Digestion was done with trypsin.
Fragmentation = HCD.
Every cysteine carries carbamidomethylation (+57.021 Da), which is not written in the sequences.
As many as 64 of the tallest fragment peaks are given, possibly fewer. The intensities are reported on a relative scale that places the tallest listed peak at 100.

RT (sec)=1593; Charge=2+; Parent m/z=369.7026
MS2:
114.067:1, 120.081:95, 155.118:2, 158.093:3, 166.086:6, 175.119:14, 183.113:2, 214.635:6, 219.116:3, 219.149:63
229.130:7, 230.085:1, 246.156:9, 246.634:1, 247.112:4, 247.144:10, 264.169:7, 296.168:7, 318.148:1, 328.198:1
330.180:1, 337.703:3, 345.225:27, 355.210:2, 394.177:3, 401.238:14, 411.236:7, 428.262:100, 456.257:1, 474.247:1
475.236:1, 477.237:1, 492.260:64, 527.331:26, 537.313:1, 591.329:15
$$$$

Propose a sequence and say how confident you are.
FVM(+15.99)VAR (99%)

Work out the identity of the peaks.
imm(F)	120.081
y1-NH3	158.093
y1	175.119
y4-CH4SO++	214.635
int. VM(+15.99)-CO	219.116
a2	219.149
y2	246.156
y4++	246.634
int. VM(+15.99)	247.112
b2	247.144
y5-CH4SO++	264.169
y5++	296.168
int. M(+15.99)VA	318.148
y3-NH3	328.198
b3-CH4SO	330.180
p-CH4SO++	337.703
y3	345.225
b3	394.177
y4-CH4SO	428.262
y4-H2O	474.247
b4-H2O	475.236
y4	492.260
y5-CH4SO	527.331
y5	591.329